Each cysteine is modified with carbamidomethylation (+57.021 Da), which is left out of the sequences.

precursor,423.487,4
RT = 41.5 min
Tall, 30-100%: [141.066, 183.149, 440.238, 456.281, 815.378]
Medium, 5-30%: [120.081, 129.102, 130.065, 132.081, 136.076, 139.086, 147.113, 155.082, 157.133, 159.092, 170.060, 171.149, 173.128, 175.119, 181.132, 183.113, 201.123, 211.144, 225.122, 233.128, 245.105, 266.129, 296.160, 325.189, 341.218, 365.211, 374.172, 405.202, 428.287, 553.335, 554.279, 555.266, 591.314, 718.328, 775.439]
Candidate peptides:
- KVDIPLPIPYDHQR (confidence 0.99)
Mods: none; Elemental formula: C78H123N21O21; Calculated monoisotopic mass: 1689.9202 Da; Intensity explained: 44%; Bonds covered: 7 of 13; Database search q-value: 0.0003; Observed mass: 1689.919 Da
Fragment annotation:
  815.378 y6
  456.281 b4
  440.238 y3
  175.119 y1
  718.328 y5
  136.076 immonium Y
  211.144 b2-NH3
  555.266 y4
  553.335 b5
  428.287 a4
  325.189 b3-H2O

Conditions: Sample origin: Canis lupus familiaris. Conditions of this sample: strain: adipose-derived mesenchymal stem cells; material: secretome (conditioned culture medium); health: healthy donor; medium: serum-free DMEM low glucose, 48 h; extract: TCA/deoxycholate protein precipitation, trypsin digest. For digestion, trypsin was used. The instrument was Q Exactive Plus.